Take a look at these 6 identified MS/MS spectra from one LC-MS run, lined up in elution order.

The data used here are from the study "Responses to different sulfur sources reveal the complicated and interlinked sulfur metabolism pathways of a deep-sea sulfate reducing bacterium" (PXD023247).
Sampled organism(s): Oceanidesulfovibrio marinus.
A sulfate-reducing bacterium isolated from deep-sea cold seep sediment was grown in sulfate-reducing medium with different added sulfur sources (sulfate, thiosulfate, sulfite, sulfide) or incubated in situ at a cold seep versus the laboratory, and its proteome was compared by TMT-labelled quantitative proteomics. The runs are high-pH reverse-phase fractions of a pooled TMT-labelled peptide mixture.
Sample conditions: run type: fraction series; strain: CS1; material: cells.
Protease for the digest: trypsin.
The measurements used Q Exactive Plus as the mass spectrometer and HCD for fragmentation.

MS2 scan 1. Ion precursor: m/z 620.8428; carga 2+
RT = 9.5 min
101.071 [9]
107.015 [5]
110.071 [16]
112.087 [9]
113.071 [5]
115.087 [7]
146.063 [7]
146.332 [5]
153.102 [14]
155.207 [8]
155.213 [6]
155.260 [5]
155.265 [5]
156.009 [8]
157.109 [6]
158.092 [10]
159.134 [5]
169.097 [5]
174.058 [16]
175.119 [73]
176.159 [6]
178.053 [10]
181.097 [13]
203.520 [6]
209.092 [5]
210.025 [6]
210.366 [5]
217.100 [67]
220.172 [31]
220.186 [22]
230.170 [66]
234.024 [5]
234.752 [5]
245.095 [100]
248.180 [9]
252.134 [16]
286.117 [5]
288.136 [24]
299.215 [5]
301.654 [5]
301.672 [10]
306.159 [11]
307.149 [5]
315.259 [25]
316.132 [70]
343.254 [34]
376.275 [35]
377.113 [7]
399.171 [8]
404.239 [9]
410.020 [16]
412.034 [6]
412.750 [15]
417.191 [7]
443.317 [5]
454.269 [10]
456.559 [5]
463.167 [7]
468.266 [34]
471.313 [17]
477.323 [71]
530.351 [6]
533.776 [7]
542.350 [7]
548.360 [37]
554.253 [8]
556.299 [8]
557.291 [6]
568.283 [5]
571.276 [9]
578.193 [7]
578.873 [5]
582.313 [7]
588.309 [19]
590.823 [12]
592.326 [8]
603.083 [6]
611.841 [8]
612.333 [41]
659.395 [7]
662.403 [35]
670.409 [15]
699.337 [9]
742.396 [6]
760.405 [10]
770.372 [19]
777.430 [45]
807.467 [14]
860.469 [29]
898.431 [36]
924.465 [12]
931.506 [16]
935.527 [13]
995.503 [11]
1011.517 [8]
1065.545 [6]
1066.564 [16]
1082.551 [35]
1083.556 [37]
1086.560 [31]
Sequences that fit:
  [TMT6plex]-LQAQHQMR, almost certain, 99%
Fragment annotation:
imm. Q	101.071
imm. H	110.071
imm. R-17	112.087
y1-18	157.109
y1-17	158.092
y1	175.119
intact tag	230.170
y2	306.159
a1	315.259
b1	343.254
b5^2	404.239
y3-17	417.191
a2	443.317
b6^2	468.266
b2	471.313
b3	542.350
y4-17	554.253
y4	571.276
precursor-18^2	611.841
precursor-17^2	612.333
b4	670.409
y5	699.337
y6	770.372
b5	807.467
y7	898.431
b6	935.527
b7	1066.564

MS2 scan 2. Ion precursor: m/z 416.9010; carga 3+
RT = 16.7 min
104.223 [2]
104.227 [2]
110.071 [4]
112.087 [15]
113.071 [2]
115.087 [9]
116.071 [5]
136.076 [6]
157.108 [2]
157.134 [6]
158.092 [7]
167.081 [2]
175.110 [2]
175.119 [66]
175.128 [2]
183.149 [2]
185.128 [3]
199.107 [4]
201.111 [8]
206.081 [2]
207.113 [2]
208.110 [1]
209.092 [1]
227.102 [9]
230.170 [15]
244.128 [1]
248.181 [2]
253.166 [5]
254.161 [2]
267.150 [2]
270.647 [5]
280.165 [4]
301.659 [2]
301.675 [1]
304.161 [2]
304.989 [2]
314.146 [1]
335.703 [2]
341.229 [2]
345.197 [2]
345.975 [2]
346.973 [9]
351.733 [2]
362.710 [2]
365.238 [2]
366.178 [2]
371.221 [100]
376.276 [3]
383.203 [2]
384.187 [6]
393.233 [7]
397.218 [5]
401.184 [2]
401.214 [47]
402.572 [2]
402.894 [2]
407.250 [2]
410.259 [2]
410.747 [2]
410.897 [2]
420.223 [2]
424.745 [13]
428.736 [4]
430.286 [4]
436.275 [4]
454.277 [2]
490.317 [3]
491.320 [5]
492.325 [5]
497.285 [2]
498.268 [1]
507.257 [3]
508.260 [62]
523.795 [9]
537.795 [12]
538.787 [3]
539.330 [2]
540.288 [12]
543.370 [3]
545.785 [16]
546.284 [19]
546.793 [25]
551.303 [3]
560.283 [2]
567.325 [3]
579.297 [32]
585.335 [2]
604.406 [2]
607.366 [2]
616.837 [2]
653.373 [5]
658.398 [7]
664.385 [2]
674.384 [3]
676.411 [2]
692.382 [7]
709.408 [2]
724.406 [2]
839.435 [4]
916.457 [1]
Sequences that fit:
  [TMT6plex]-YDALRPER, almost certain, 99%
Fragment annotation:
imm. R-17	112.087
imm. Y	136.076
y1-18	157.108
int(AL-28)	157.134
y1-17	158.092
y1	175.119
int(AL)	185.128
int(PE-28)	199.107
y3^2	201.111
int(PE-18)	209.092
int(PE)	227.102
intact tag	230.170
int(RP)	254.161
y4-17^2	270.647
y2	304.161
y5^2	335.703
int(ALR)	341.229
y6-17^2	362.710
a1	365.238
y6^2	371.221
y3-18	383.203
y3-17	384.187
b1	393.233
y3	401.214
precursor-18^3	410.897
y7-17^2	420.223
b5^2	424.745
y7^2	428.736
b2	508.260
b7^2	537.795
y4-17	540.288
a3	551.303
b3	579.297
y5-17	653.373
a4	664.385
b4	692.382
y6-17	724.406
y7-17	839.435

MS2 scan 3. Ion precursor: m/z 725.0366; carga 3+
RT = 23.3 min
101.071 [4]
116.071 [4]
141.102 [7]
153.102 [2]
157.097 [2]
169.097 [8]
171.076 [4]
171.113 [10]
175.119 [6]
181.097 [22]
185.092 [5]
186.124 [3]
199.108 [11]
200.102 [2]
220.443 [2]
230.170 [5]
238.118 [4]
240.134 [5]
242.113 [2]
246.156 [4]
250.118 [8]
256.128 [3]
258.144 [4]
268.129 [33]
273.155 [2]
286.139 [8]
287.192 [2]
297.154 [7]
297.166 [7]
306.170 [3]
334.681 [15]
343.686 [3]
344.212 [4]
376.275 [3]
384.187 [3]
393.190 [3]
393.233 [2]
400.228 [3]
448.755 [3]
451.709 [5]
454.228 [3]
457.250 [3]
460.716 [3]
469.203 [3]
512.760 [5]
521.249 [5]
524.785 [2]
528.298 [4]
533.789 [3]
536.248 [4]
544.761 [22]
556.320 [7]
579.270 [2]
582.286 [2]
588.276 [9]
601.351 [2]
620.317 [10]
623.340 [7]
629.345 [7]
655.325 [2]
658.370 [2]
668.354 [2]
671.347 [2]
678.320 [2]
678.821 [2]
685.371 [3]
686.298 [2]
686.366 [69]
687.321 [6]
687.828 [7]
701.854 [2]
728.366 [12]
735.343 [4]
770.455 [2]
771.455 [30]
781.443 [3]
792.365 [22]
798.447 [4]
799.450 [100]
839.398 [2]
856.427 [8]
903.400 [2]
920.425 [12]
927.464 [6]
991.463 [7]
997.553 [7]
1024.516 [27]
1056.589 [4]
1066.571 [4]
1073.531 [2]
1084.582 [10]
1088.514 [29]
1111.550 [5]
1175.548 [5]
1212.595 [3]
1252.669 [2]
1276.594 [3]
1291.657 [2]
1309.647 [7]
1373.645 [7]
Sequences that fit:
  [TMT6plex]-GGPSTGLPTSPAQGDVQM[Oxidation]AR selected as M+1, almost certain, 99%
Fragment annotation:
imm. Q	101.071
int(PA-28)	141.102
int(PS-28)	157.097
int(PA)	169.097
int(GL)	171.113
y1	175.119
int(PT-18)	181.097
int(PS)	185.092
int(PT)	199.108
int(AQ)	200.102
intact tag	230.170
int(SPA-18)	238.118
int(GPS)	242.113
y2	246.156
int(SPA)	256.128
int(PST-18)	268.129
int(PST)	286.139
b1	287.192
int(PAQ)	297.154
b2	344.212
int(SPAQ)	384.187
y3	393.190
y8-18^2	451.709
int(PTSPA)	454.228
y4-64	457.250
y8^2	460.716
int(PAQGD)	469.203
y10-64^2	512.760
y4	521.249
b4	528.298
y10-17^2	536.248
y10^2	544.761
y5-64	556.320
y11-18^2	579.270
int(PTSPAQ)	582.286
y11^2	588.276
a5	601.351
y5	620.317
b5	629.345
y13-64^2	655.325
a6	658.370
b6-18	668.354
y6-64	671.347
y13-18^2	678.320
y13-18^2 iso1	678.821
b6	686.366
y13^2	687.321
y13^2 iso1	687.828
y7-64	728.366
y6	735.343
a7	771.455
b7-18	781.443
y7	792.365
b7	799.450
y8-64	856.427
y8-17	903.400
y8	920.425
y9-64	927.464
y9	991.463
b9	997.553
y10-64	1024.516
a10	1056.589
b10-18	1066.571
b10	1084.582
y10	1088.514
y11-64	1111.550
y11	1175.548
y12-64	1212.595
b12	1252.669
y12	1276.594
y13-64	1309.647
y13	1373.645

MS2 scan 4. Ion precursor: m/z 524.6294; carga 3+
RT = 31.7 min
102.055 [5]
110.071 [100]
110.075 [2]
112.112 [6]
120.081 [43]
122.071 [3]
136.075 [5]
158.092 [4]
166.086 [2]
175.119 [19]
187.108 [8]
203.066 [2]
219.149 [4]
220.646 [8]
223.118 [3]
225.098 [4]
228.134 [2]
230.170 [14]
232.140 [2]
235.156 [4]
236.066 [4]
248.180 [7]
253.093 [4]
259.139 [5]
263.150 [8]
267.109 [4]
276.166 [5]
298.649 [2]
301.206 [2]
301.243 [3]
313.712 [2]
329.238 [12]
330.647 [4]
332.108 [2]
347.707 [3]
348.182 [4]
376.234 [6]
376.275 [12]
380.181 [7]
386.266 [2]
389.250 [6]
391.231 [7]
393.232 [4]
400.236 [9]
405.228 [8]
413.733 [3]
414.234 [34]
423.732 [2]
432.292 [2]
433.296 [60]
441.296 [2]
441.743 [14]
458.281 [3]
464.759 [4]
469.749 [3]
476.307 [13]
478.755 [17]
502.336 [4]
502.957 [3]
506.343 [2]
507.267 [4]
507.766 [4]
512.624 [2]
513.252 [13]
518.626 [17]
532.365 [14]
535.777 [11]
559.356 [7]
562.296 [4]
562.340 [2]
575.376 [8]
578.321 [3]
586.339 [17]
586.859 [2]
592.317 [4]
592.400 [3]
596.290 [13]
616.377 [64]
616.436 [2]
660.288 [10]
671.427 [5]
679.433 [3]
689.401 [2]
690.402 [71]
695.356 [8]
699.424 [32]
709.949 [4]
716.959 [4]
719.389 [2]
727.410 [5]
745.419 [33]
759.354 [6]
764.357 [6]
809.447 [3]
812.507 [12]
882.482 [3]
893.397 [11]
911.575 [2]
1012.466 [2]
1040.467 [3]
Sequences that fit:
  [TMT6plex]-LDAGLIVM[Oxidation]GSHGR selected as M+1, highly likely, 90%
Fragment annotation:
imm. H	110.071
y1-17	158.092
y1	175.119
intact tag	230.170
y2	232.140
y6-64^2	298.649
y6^2	330.647
y7-64^2	348.182
y7^2	380.181
b2	458.281
precursor-64^3	502.957
y5	513.252
b4	586.339
y6-64	596.290
y6	660.288
a5	671.427
y7-64	695.356
b5	699.424
y7	759.354
b6	812.507
b7	911.575

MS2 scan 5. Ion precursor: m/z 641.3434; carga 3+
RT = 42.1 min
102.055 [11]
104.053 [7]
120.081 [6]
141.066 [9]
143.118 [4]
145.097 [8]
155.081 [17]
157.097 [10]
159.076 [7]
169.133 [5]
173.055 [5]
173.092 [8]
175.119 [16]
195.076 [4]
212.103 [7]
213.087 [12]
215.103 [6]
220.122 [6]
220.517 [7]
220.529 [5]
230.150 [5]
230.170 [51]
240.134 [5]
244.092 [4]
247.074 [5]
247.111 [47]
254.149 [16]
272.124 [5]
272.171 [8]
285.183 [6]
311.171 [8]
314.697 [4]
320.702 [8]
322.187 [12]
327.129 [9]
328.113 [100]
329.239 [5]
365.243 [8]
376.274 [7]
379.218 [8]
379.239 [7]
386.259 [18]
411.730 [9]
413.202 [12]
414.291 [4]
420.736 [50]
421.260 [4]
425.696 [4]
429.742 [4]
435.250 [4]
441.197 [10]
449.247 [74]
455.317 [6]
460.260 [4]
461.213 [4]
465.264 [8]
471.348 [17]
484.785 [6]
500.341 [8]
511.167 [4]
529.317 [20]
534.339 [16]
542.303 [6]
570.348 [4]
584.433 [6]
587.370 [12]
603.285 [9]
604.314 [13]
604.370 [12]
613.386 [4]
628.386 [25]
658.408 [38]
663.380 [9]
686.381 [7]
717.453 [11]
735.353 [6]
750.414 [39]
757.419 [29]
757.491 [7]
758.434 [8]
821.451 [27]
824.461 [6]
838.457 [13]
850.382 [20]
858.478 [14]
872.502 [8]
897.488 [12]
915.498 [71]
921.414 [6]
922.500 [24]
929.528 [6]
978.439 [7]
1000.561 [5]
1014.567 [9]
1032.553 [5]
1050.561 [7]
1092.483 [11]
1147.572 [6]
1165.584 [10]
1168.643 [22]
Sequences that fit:
  [TMT6plex]-TEGSMDAGNLLK[TMT6plex]PM, highly likely, 90%
Fragment annotation:
imm. E	102.055
imm. M	104.053
intact tag	230.170
y2	247.111
b2	460.260
b4	604.314
y3	604.370
y4	717.453
b5	735.353
b12^2	838.457
b6	850.382
b7	921.414
b8	978.439
b9	1092.483

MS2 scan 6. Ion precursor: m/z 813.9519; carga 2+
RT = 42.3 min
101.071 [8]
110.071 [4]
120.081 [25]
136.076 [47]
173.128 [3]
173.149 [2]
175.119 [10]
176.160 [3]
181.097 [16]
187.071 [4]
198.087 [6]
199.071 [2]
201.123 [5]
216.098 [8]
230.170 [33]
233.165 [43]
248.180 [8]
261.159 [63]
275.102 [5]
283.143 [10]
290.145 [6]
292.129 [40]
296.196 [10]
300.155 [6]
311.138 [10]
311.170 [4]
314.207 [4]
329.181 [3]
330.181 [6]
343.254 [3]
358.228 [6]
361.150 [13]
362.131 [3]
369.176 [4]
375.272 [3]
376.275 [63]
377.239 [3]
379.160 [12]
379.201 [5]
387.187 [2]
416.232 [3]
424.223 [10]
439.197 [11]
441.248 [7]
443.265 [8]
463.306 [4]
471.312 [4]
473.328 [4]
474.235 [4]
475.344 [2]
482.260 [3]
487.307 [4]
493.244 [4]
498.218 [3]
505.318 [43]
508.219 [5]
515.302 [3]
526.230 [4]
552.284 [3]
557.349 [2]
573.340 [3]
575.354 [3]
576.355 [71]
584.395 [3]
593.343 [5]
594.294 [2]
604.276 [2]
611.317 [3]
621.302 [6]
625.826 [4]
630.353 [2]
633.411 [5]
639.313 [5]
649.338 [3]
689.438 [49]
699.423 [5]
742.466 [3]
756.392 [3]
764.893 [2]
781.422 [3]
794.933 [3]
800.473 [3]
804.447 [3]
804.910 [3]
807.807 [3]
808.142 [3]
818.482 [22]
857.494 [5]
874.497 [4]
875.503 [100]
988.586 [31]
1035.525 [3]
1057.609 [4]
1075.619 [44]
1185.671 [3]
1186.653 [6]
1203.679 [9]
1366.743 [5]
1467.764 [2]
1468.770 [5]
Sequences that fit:
  IFYQSLGELAEK[TMT6plex], almost certain, 99%
Fragment annotation:
imm. Q	101.071
imm. F	120.081
imm. Y	136.076
int(SL-28)	173.128
int(GE)	187.071
int(QS-18)	198.087
int(SL)	201.123
int(QS)	216.098
intact tag	230.170
a2	233.165
b2	261.159
int(FY-28)	283.143
int(YQ)	292.129
int(LGE)	300.155
int(FY)	311.138
int(QSL-18)	311.170
int(QSL)	329.181
int(YQS-18)	361.150
y1	376.275
int(YQS)	379.160
int(SLGE)	387.187
b3	424.223
int(FYQ)	439.197
y2-18	487.307
y2	505.318
int(FYQS)	526.230
b4	552.284
y3	576.355
y9-18^2	593.343
a5	611.317
b5-18	621.302
b5	639.313
y4	689.438
y5-18	800.473
y5	818.482
y6-18	857.494
y6	875.503
y7	988.586
y8-18	1057.609
y8	1075.619
y9-18	1185.671
y9-17	1186.653
y9	1203.679
y10	1366.743